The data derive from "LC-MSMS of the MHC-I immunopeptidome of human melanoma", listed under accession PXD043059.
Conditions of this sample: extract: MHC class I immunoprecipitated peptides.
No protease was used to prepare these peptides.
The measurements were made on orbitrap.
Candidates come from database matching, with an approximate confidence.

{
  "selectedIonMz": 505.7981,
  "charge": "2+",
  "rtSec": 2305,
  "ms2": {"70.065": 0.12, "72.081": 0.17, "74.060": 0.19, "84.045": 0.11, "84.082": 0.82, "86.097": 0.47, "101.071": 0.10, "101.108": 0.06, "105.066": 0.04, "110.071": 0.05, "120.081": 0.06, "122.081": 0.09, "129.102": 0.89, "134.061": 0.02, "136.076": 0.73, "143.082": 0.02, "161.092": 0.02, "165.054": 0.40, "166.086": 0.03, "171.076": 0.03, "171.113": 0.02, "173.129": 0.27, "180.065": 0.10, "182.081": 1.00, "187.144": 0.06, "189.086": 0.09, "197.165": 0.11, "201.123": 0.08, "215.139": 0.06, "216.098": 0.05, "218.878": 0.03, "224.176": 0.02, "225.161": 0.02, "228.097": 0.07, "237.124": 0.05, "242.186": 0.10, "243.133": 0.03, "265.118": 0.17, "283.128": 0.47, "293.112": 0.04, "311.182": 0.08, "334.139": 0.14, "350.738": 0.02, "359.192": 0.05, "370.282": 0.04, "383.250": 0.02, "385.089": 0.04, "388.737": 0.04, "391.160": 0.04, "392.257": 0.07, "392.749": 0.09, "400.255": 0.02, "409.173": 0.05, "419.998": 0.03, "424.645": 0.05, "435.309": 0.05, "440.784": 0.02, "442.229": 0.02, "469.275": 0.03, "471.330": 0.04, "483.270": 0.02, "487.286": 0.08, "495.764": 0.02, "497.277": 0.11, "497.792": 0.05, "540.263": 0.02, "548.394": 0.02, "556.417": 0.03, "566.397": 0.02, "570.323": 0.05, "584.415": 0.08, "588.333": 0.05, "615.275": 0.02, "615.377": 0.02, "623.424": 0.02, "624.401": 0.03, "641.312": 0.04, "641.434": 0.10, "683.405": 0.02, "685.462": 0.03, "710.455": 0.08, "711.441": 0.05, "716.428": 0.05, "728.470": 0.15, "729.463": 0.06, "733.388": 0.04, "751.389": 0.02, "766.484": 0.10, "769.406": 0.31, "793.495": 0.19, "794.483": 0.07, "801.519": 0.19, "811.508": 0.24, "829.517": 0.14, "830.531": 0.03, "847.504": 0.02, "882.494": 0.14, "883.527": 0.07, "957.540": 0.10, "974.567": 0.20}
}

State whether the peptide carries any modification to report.
Negative.

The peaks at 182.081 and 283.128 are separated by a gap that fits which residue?
The residue matching the gap of 101.047 is threonine (T), residue mass 101.048.

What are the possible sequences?
1) KIKTIGSTY, firm

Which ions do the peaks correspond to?
182.081 = y(1); 283.128 = y(2); 540.263 = y(5); 641.312 = y(6); 769.406 = y(7); 882.494 = y(8); 242.186 = b(2); 370.282 = b(3); 471.330 = b(4); 584.415 = b(5); 641.434 = b(6); 728.470 = b(7); 829.517 = b(8); 265.118 = y(2)-H2O; 409.173 = y(4)-H2O; 751.389 = y(7)-H2O; 224.176 = b(2)-H2O; 225.161 = b(2)-NH3; 566.397 = b(5)-H2O; 623.424 = b(6)-H2O; 624.401 = b(6)-NH3; 710.455 = b(7)-H2O; 711.441 = b(7)-NH3; 811.508 = b(8)-H2O; 101.108 = a(1); 556.417 = a(5); 801.519 = a(8); 497.277 = p-NH3²⁺; 161.092 = int(ST-CO); 171.076 = int(ST-H2O); 171.113 = int(IG); 187.144 = int(TI-CO); 189.086 = int(ST); 215.139 = int(TI); 359.192 = int(TIGS); 400.255 = int(KTIG); 74.060 = immonium T; 84.082 = immonium K-NH3; 86.097 = immonium L/I; 136.076 = immonium Y

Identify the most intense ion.
m/z 182.081 is labelled y(1), which refers to the last residue (Y), charge 1+.

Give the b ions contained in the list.
b2, b3, b4, b5, b6, b7 and b8.

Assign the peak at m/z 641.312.
m/z 641.312 is assigned as y(6), that is, the last 6 residues (TIGSTY), charge 1+.